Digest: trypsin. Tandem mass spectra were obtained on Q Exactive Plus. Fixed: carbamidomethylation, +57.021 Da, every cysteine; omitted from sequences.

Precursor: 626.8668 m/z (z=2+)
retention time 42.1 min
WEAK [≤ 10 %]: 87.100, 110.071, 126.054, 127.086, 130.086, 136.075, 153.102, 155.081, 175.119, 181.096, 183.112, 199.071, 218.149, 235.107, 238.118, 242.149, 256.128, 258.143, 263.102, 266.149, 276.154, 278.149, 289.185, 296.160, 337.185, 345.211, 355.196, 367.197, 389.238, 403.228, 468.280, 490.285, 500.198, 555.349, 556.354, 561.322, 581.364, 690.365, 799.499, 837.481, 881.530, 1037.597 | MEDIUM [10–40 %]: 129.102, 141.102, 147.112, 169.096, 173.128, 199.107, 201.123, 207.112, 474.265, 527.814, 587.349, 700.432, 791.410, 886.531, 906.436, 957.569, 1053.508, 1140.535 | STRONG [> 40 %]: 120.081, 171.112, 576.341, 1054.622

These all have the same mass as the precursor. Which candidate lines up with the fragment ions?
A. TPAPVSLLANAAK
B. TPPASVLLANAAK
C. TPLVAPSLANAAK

Pick B, TPPASVLLANAAK.

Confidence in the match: 99%
Fragment assignments:
- 171.11: a2
- 1054.62: y11
- 576.34: y12++
- 199.11: b2
- 886.53: y9
- 700.43: y7
- 201.12: y2-NH3
- 147.11: y1
- 474.27: y5
- 129.10: y1-H2O
- 141.10: internal-PA-CO
- 587.35: y6
- 957.57: y10
- 169.10: internal-PA
- 527.81: y11++
- 468.28: internal-PASVL
- 403.23: y4
- 256.13: internal-PAS
- 799.50: y8
- 130.09: y1-NH3
- 218.15: y2
- 355.20: internal-PASV
- 296.16: b3
- 266.15: internal-PPA
- 581.36: internal-PASVLL
- 258.14: internal-ASV
- 278.15: b3-H2O
- 289.19: y3
- 181.10: b2-H2O
- 1037.60: y11-NH3
- 367.20: b4
- 238.12: internal-PAS-H2O